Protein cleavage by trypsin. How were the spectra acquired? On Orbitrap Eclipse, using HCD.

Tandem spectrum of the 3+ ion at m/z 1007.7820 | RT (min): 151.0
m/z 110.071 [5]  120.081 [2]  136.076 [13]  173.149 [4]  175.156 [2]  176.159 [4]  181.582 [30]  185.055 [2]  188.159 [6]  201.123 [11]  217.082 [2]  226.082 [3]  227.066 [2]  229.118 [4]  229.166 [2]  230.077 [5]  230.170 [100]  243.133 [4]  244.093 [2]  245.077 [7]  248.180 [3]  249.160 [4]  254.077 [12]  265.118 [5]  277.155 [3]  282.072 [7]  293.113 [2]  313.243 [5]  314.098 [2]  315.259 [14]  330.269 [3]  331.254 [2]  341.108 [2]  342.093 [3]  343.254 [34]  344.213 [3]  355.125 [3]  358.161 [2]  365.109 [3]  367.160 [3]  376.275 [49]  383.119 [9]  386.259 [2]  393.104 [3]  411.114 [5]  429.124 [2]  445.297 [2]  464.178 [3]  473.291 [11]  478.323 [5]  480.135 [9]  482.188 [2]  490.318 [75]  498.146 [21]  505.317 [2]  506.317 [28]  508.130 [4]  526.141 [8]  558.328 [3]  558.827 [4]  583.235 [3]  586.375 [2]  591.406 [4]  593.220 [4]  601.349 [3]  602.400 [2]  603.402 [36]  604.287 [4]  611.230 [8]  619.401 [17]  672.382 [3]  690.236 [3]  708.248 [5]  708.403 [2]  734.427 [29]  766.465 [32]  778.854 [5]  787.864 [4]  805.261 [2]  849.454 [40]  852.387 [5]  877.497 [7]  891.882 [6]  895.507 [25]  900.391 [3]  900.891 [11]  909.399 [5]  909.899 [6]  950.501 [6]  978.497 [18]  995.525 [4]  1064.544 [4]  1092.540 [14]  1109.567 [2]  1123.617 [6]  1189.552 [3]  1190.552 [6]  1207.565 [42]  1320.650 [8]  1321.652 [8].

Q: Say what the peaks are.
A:
230.170,intact tag
490.318,y_2
376.275,y_1
1207.565,b_8
849.454,b_5
603.402,y_3
343.254,b_1
766.465,y_4
734.427,b_4
506.317,b_2
895.507,y_5
978.497,b_6
619.401,b_3
315.259,a_1
1092.540,b_7
136.076,imm(Y)
201.123,internal-LD-CO
473.291,y_2-NH3
1321.652,b_9+i
1320.650,b_9
245.077,internal-DE
877.497,y_5-H2O
950.501,a_6
1123.617,y_7
230.077,internal-ND
265.118,internal-EY-CO
478.323,a_2
229.118,internal-LD
249.160,internal-YL-CO
591.406,a_3
1064.544,a_7
243.133,internal-IE
1189.552,b_8-H2O
226.082,internal-EN-H2O
277.155,internal-YL
227.066,internal-DE-H2O
293.113,internal-EY
358.161,internal-EDI
586.375,y_3-NH3
217.082,internal-DE-CO
244.093,internal-EN

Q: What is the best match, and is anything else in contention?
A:
- (tmt)-IYLDDENDLS(ph)S(ph)DEDIEYINK(tmt), probability 99%

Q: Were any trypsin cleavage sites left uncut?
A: Count: 0.